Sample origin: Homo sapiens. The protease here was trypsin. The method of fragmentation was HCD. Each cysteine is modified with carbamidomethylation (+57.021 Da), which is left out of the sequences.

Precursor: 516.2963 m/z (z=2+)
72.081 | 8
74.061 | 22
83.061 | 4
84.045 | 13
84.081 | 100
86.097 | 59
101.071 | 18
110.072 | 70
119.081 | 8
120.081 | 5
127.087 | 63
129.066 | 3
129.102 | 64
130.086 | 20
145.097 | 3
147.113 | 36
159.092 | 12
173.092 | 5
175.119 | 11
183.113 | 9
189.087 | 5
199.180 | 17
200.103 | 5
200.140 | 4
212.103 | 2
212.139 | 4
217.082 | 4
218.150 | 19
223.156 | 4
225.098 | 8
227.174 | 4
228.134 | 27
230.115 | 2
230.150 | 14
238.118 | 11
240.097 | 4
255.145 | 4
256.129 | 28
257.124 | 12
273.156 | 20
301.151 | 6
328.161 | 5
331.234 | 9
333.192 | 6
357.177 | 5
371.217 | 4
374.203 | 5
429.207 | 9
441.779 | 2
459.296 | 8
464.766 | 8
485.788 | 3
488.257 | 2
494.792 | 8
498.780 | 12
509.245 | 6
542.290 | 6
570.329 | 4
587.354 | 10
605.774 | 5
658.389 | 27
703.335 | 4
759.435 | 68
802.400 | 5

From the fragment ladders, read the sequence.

The precursor, m/z 516.2963 with charge state 2+, has neutral mass 1030.578 Da.

y fragments, read from the C-terminus, starting with one water and one proton (19.018):
y1 147.113: +128.095 = K
y2 218.150: +71.037 = A
y3 331.234: +113.084 = L/I
y4 459.296: +128.062 = Q
y5 587.354: +128.058 = Q
y6 658.389: +71.035 = A
y7 759.435: +101.046 = T
From the last y ion to the whole peptide (MH+): 272.15 = an unassigned stretch

The b-ion series, read from the N-terminus, with a start of 1.007 (one proton):
b 273.156: +272.149 = an unassigned stretch
b 374.203: +101.047 = T

Combined: [272.149 Da]TAQQLAK. These steps give only the mass of each gap. L stands for leucine or isoleucine, which have the same mass.

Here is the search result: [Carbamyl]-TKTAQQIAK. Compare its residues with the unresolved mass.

272.149 = [Carbamyl]-TK (calculated 272.148)
Calculated mass 1030.577 Da; observed 1030.578 Da.

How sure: 0.99
Peaks accounted for:
immonium T: 74.061
immonium Q-NH3: 84.045
immonium K-NH3: 84.081
immonium L/I: 86.097
immonium Q: 101.071
y1-H2O: 129.102
y1-NH3: 130.086
y1: 147.113
y2-H2O: 200.140
y2: 218.150
y4(2+): 230.150
b2-H2O: 255.145
b2-NH3: 256.129
b2: 273.156
internal TAQ: 301.151
internal AQQ: 328.161
y3: 331.234
b3-NH3: 357.177
y7-H2O(2+): 371.217
b3: 374.203
internal TAQQ: 429.207
y4: 459.296
y5-NH3: 570.329
y5: 587.354
y6: 658.389
y7: 759.435